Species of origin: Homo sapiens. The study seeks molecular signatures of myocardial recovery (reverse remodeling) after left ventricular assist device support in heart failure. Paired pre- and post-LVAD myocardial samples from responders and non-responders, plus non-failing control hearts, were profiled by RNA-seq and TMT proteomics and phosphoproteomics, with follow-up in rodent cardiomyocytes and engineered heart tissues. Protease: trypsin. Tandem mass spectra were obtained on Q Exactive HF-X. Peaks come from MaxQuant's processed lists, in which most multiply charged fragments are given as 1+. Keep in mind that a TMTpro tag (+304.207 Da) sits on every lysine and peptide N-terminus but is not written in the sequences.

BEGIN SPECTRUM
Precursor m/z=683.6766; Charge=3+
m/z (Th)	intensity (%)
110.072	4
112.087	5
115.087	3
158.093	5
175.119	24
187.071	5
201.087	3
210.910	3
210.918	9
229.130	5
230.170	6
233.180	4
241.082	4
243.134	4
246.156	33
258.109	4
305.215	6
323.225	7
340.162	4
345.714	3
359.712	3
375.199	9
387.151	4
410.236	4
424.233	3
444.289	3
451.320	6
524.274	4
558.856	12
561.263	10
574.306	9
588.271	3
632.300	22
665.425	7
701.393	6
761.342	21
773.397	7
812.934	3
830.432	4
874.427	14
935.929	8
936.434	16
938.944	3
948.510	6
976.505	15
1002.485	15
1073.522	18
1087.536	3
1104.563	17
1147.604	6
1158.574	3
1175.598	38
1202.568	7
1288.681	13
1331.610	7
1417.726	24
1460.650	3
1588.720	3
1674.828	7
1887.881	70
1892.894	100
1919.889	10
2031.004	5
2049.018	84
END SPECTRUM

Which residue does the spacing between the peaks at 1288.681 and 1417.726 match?
A difference of 129.045 is observed; it matches glutamate (E), residue mass 129.043.

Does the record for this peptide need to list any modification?
None.

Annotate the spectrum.
112.09 immonium R-NH3
158.09 y1-NH3
175.12 y1
187.07 GE internal
201.09 EA internal
229.13 y2-NH3
243.13 LE internal
246.16 y2
258.11 QE internal
305.22 intact tag
359.71 b3++
375.20 y3
387.15 QEE internal
424.23 b4++
524.27 b6++
561.26 y5
632.30 y6
701.39 b3-NH3
761.34 y7
773.40 b12++
830.43 b4-NH3
874.43 y8
948.51 a5
976.51 b5
1002.49 y10
1073.52 y11
1087.54 b7-NH3
1104.56 b7
1147.60 a8
1158.57 b8-NH3
1175.60 b8
1202.57 y12
1288.68 b9
1331.61 y13
1417.73 b10
1460.65 y14
1588.72 y15
1674.83 b13
2049.02 precursor

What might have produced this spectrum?
RQEEEAGALEAGEEAR - 0.99

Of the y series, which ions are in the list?
y1, y2, y3, y5, y6, y7, y8, y10, y11, y12, y13, y14 and y15.

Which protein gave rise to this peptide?
Myosin-14 (MYH14, Q7Z406), residues 1396 to 1411.

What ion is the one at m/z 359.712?
m/z 359.712 is due to b3++, that is, the first 3 residues (RQE), charge 2+.